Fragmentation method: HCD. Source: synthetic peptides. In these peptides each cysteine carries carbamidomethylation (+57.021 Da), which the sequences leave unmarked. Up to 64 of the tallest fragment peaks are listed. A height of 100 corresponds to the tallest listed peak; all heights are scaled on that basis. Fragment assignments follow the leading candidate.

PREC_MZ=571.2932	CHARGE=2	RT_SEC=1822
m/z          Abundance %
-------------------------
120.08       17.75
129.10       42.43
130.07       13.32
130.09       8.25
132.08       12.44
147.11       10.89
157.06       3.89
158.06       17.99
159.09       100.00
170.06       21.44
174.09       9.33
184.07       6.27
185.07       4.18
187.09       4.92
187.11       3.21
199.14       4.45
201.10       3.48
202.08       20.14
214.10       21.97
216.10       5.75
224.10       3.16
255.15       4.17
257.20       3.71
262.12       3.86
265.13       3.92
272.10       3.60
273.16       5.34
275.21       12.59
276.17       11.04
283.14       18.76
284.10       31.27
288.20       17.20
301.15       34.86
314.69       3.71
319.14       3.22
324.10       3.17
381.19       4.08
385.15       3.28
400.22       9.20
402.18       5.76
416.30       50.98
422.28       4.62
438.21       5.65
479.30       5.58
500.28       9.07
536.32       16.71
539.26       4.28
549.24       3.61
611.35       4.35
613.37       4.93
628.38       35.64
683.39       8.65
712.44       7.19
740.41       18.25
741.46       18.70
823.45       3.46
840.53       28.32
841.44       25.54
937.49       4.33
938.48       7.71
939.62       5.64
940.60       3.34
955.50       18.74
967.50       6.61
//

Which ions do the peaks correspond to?
y1 +K = 147.11, y2 +K = 275.21, y3 +F = 422.28, y4 +G = 479.30, y5 +G = 536.32, y6 +F = 683.39, y7 +G = 740.41, y9 +NT = 955.50, b3 +WNT = 402.18, y1-18 = 129.10, y1-17 = 130.09, y2-18 = 257.20, y8-18 = 823.45, y9-18 = 937.49, y9-17 = 938.48, b2-17 = 284.10, b3-17 = 385.15, int(GFG) = 262.12, int(GFGG) = 319.14, imm F = 120.08, imm W = 159.09

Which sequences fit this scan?
  WNTGFGGFKK: 0.99

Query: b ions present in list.
b3.